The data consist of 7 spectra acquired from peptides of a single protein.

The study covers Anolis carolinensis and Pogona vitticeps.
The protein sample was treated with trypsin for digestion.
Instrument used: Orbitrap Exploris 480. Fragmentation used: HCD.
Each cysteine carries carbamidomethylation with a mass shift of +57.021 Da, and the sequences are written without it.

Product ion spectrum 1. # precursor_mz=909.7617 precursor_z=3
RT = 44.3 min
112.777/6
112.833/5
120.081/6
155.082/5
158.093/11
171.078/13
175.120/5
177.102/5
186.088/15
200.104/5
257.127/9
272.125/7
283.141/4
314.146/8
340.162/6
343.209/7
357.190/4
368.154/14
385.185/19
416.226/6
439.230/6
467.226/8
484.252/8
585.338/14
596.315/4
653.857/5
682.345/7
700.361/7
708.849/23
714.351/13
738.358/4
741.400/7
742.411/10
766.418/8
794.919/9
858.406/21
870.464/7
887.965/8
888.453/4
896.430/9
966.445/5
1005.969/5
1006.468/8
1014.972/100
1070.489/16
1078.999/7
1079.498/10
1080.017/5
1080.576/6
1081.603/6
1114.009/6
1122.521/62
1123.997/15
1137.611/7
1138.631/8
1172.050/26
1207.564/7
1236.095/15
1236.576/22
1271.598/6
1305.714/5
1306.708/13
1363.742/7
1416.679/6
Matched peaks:
* 175.120 = y1 +R
* 343.209 = y3 +AP
* 585.338 = y5 +IE
* 700.361 = y6 +D
* 1416.679 = y12
* 708.849 = y12++
* 858.406 = y15++ +PSD
* 966.445 = y17++ +SE
* 1014.972 = y18++ +P
* 1078.999 = y19++ +Q
* 1122.521 = y20++ +S
* 1172.050 = y21++ +V
* 1207.564 = y22++ +A
* 1271.598 = y24++ +AG
* 186.088 = b2 +NA
* 257.127 = b3 +A
* 314.146 = b4 +G
* 385.185 = b5 +A
* 484.252 = b6 +V
* 1005.969 = y18-H2O++
* 1006.468 = y18-NH3++
* 1070.489 = y19-NH3++
* 1114.009 = y20-NH3++
* 368.154 = b5-NH3
* 467.226 = b6-NH3
* 158.093 = a2
* 357.190 = a5
* 200.104 = int. AAG
* 1079.498 = y19++ 13C
Possible sequences:
* NAAGAVSQPSEPSDAITCRDDIEAPR (confidence 0.99)

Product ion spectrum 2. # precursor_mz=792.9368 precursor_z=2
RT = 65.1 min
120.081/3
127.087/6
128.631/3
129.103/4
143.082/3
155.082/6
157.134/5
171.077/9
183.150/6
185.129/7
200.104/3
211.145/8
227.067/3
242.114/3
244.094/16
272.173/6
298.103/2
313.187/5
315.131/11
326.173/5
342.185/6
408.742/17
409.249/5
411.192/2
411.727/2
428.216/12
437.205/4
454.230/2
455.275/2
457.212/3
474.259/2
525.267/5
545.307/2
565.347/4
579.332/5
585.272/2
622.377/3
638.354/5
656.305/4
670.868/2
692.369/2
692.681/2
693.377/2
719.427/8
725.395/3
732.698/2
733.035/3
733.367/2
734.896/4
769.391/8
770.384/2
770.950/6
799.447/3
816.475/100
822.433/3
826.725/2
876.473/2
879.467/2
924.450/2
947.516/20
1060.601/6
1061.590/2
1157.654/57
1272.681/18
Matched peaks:
* 272.173 = y2 +PR
* 565.347 = y5 +PPV
* 719.427 = y7 +PG
* 816.475 = y8 +P
* 408.742 = y8++
* 947.516 = y9 +M
* 474.259 = y9++
* 1060.601 = y10 +I
* 1157.654 = y11 +P
* 579.332 = y11++
* 1272.681 = y12 +D
* 185.129 = b2 +IA
* 313.187 = b3 +Q
* 428.216 = b4 +D
* 525.267 = b5 +P
* 638.354 = b6 +I
* 769.391 = b7 +M
* 799.447 = y8-NH3
* 411.192 = b4-NH3
* 157.134 = a2
* 127.087 = int. PG-CO
* 155.082 = int. PG
* 183.150 = int. PI-CO
* 200.104 = int. AQ
* 211.145 = int. PI
* 244.094 = int. QD
* 315.131 = int. AQD
* 326.173 = int. DPI
* 342.185 = int. PIM
* 454.230 = int. QDPI
* 457.212 = int. DPIM
* 545.307 = int. PPGPPV
Possible sequences:
* IAQDPIMPPGPPVPR (confidence 0.99)

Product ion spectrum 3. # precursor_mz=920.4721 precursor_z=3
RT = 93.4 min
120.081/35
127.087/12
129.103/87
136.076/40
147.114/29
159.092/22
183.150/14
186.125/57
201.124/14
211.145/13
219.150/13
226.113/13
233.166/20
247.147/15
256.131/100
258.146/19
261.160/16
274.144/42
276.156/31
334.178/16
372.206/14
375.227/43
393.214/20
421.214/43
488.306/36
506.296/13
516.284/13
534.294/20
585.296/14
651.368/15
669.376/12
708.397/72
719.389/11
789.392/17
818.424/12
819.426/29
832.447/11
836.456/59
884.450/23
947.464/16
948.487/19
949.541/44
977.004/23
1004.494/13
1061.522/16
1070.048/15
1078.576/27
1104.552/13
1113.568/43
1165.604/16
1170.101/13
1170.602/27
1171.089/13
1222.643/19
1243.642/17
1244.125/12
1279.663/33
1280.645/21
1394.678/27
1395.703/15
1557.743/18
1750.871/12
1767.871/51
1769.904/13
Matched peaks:
* 147.114 = y1 +K
* 276.156 = y2 +E
* 375.227 = y3 +V
* 488.306 = y4 +I
* 651.368 = y5 +Y
* 708.397 = y6 +G
* 836.456 = y7 +Q
* 949.541 = y8 +I
* 1078.576 = y9 +E
* 1165.604 = y10 +S
* 1222.643 = y11 +G
* 1279.663 = y12 +G
* 1394.678 = y13 +D
* 1557.743 = y14 +Y
* 1767.871 = y16 +PI
* 884.450 = y16++
* 948.487 = y17++ +K
* 977.004 = y18++ +G
* 1070.048 = y19++ +W
* 1113.568 = y20++ +S
* 1170.101 = y21++ +L
* 1243.642 = y22++ +F
* 274.144 = b3 +SSV
* 421.214 = b4 +F
* 534.294 = b5 +L
* 129.103 = y1-H2O
* 258.146 = y2-H2O
* 818.424 = y7-H2O
* 819.426 = y7-NH3
* 1750.871 = y16-NH3
* 1061.522 = y19-NH3++
* 1104.552 = y20-H2O++
* 256.131 = b3-H2O
* 516.284 = b5-H2O
* 789.392 = b7-H2O
* 393.214 = a4
* 183.150 = int. PI-CO
* 186.125 = int. GK
* 201.124 = int. LS
* 211.145 = int. PI
* 219.150 = int. VF-CO
* 233.166 = int. FL-CO
* 247.147 = int. VF
* 261.160 = int. FL
* 334.178 = int. SVF
* 372.206 = int. WGK
* 120.081 = imm. F
* 136.076 = imm. Y
* 159.092 = imm. W
* 1170.602 = y21++ 13C
Possible sequences:
* SSVFLSWGKPIYDGGSEIQGYIVEK (confidence 0.99)

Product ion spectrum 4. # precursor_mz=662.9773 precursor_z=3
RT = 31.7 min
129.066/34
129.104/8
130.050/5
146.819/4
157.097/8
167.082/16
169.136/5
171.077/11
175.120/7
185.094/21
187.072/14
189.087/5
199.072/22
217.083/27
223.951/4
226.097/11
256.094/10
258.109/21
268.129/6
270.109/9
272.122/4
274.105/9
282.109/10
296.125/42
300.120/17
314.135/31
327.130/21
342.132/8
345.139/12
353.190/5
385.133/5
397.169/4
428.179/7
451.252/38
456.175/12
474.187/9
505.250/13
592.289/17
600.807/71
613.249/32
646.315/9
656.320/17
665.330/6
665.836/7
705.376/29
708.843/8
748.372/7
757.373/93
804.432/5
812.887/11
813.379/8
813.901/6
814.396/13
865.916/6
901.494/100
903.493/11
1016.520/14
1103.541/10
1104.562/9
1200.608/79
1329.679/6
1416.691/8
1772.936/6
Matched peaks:
* 175.120 = y1 +R
* 592.289 = y4 +CKE
* 705.376 = y5 +L
* 353.190 = y5++
* 901.494 = y7 +PV
* 451.252 = y7++
* 1016.520 = y8 +D
* 1200.608 = y10 +PS
* 600.807 = y10++
* 665.330 = y11++ +E
* 1416.691 = y12 +S
* 708.843 = y12++
* 757.373 = y13++ +P
* 129.066 = b2 +AG
* 258.109 = b3 +E
* 345.139 = b4 +S
* 474.187 = b5 +E
* 656.320 = y11-H2O++
* 748.372 = y13-H2O++
* 812.887 = y14-H2O++
* 813.379 = y14-NH3++
* 327.130 = b4-H2O
* 456.175 = b5-H2O
* 157.097 = int. PS-CO
* 167.082 = int. PS-H2O
* 185.094 = int. PS
* 187.072 = int. GE
* 189.087 = int. ES-CO
* 199.072 = int. ES-H2O
* 217.083 = int. ES
* 256.094 = int. GES-H2O
* 274.105 = int. GES
* 282.109 = int. PSD-H2O
* 296.125 = int. SEP-H2O
* 300.120 = int. PSD
* 314.135 = int. SEP
* 613.249 = int. PSEPSD
* 665.836 = y11++ 13C
Possible sequences:
* AGESEPSEPSDPVLCKER (confidence 0.99)

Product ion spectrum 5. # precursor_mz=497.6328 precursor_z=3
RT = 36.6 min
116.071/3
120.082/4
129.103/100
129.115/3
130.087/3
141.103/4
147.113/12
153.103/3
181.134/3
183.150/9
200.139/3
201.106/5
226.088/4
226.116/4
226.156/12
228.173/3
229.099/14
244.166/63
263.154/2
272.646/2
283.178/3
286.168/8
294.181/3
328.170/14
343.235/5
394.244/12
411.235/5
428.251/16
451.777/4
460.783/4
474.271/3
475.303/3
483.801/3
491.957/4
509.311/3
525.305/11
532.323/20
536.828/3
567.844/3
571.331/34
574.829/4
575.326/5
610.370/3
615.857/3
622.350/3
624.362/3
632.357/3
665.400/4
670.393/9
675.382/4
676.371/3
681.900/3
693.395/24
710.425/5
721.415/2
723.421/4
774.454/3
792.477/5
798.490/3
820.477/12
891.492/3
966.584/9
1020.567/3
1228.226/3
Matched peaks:
* 147.113 = y1 +K
* 244.166 = y2 +P
* 343.235 = y3 +V
* 474.271 = y4 +M
* 571.331 = y5 +P
* 286.168 = y5++
* 670.393 = y6 +V
* 798.490 = y7 +K
* 966.584 = y9 +PA
* 483.801 = y9++
* 532.323 = y10++ +P
* 567.844 = y11++ +A
* 632.357 = y12++ +E
* 681.900 = y13++ +V
* 228.173 = b2 +KV
* 428.251 = b4 +EA
* 525.305 = b5 +P
* 263.154 = b5++
* 622.350 = b6 +P
* 693.395 = b7 +A
* 460.783 = b9++ +KV
* 509.311 = b10++ +P
* 574.829 = b11++ +M
* 624.362 = b12++ +V
* 129.103 = y1-H2O
* 130.087 = y1-NH3
* 226.156 = y2-H2O
* 675.382 = b7-H2O
* 676.371 = b7-NH3
* 451.777 = b9-H2O++
* 615.857 = b12-NH3++
* 665.400 = a7
* 491.957 = parent-NH3+++
* 200.139 = int. AK
* 201.106 = int. PM-CO
* 229.099 = int. PM
* 328.170 = int. VPM
* 394.244 = int. PPAK
* 575.326 = b11++ 13C
Possible sequences:
* KVEAPPAKVPMVPK (confidence 0.99)

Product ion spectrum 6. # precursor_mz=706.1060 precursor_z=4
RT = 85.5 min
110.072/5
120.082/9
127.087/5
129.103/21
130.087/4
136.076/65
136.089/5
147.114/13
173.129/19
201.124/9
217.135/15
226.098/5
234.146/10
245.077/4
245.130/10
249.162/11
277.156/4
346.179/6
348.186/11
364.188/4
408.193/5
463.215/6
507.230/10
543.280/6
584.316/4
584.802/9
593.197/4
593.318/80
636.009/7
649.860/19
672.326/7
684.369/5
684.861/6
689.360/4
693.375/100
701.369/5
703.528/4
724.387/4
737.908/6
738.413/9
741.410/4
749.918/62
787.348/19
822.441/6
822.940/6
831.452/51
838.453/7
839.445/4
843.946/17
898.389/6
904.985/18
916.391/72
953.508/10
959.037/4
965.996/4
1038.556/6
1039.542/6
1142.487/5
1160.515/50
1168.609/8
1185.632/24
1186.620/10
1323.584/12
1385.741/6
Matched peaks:
* 147.114 = y1 +K
* 234.146 = y2 +S
* 348.186 = y3 +N
* 463.215 = y4 +D
* 1185.632 = y10
* 593.318 = y10++
* 649.860 = y11++ +L
* 1385.741 = y12 +S
* 693.375 = y12++
* 749.918 = y13++ +L
* 831.452 = y14++ +Y
* 904.985 = y15++ +F
* 953.508 = y16++ +P
* 636.009 = y16+++
* 543.280 = b5
* 672.326 = b6 +E
* 787.348 = b7 +D
* 916.391 = b8 +E
* 507.230 = b9++ +P
* 1160.515 = b10 +F
* 1323.584 = b11 +Y
* 129.103 = y1-H2O
* 130.087 = y1-NH3
* 1168.609 = y10-NH3
* 584.316 = y10-H2O++
* 584.802 = y10-NH3++
* 684.369 = y12-H2O++
* 684.861 = y12-NH3++
* 741.410 = y13-NH3++
* 822.441 = y14-H2O++
* 822.940 = y14-NH3++
* 898.389 = b8-H2O
* 173.129 = int. LS-CO
* 201.124 = int. LS
* 217.135 = int. PF-CO
* 245.077 = int. ED
* 245.130 = int. PF
* 249.162 = int. YL-CO
* 277.156 = int. YL
* 346.179 = int. YLS-H2O
* 364.188 = int. YLS
* 408.193 = int. PFY
* 120.082 = imm. F
* 136.076 = imm. Y
Possible sequences:
* KGEVEEDEPFYLSLPERLNIDNSK (confidence 0.99)

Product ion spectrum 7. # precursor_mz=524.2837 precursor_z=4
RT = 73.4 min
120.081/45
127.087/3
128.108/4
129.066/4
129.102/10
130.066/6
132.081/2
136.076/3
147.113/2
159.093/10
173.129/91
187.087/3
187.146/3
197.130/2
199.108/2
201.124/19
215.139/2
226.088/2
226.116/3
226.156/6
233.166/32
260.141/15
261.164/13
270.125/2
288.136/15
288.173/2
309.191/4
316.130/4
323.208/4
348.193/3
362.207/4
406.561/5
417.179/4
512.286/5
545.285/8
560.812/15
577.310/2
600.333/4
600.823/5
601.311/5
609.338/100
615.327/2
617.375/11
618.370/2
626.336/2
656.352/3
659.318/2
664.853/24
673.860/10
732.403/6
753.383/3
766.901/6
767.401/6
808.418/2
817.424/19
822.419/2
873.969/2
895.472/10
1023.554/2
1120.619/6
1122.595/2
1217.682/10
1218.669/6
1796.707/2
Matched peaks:
* 147.113 = y1 +K
* 617.375 = y6
* 309.191 = y6++
* 732.403 = y7 +D
* 895.472 = y8 +Y
* 1023.554 = y9 +K
* 512.286 = y9++
* 1120.619 = y10 +P
* 560.812 = y10++
* 1217.682 = y11 +P
* 609.338 = y11++
* 406.561 = y11+++
* 673.860 = y12++ +E
* 766.901 = y13++ +W
* 817.424 = y14++ +T
* 545.285 = y14+++
* 873.969 = y15++ +L
* 201.124 = b2 +SI
* 348.193 = b3 +F
* 600.333 = b10++
* 129.102 = y1-H2O
* 600.823 = y11-NH3++
* 664.853 = y12-H2O++
* 808.418 = y14-H2O++
* 173.129 = a2
* 187.146 = int. LT-CO
* 197.130 = int. LT-H2O
* 215.139 = int. LT
* 226.156 = int. PK
* 260.141 = int. TW-CO
* 270.125 = int. TW-H2O
* 288.136 = int. TW
* 316.130 = int. WE
* 323.208 = int. PPK
* 362.207 = int. FLT
* 417.179 = int. TWE
* 120.081 = imm. F
* 136.076 = imm. Y
* 159.093 = imm. W
* 767.401 = y13++ 13C
Possible sequences:
* SIFLTWEPPKYDGGSRIK (confidence 0.99)

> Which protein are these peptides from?
Titin (TTN, A0ABM5EUM0, Pogona vitticeps).